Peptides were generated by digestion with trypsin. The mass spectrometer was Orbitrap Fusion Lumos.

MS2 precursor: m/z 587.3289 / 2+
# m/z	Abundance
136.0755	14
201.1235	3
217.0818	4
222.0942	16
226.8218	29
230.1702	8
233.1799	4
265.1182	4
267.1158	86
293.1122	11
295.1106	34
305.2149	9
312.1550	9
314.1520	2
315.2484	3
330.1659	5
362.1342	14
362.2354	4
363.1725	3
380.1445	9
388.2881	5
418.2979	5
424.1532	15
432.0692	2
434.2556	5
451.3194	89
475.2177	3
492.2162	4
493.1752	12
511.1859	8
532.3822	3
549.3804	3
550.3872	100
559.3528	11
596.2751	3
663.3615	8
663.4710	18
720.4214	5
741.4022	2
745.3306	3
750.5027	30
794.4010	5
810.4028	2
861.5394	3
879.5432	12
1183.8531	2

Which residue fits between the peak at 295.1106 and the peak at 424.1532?
Difference 129.0426, in line with glutamate (E) (residue mass 129.0426).

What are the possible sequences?
MYESIVK[TMTpro]
Assignment confidence: almost certain

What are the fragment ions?
451.32 y1+, 550.39 y2+, 663.47 y3+, 750.50 y4+, 879.54 y5+, 295.11 b2+, 424.15 b3+, 511.19 b4+, 861.54 y5-H2O+, 493.18 b4-H2O+, 267.12 a2+, 201.12 internal-SI, 217.08 internal-ES, 265.12 internal-YE-CO, 293.11 internal-YE, 312.16 internal-ESI-H2O, 330.17 internal-ESI, 362.13 internal-YES-H2O, 380.14 internal-YES, 136.08 imm. Y, 305.21 whole tag

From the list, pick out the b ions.
b2, b3 and b4.

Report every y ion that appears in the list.
y1, y2, y3, y4 and y5.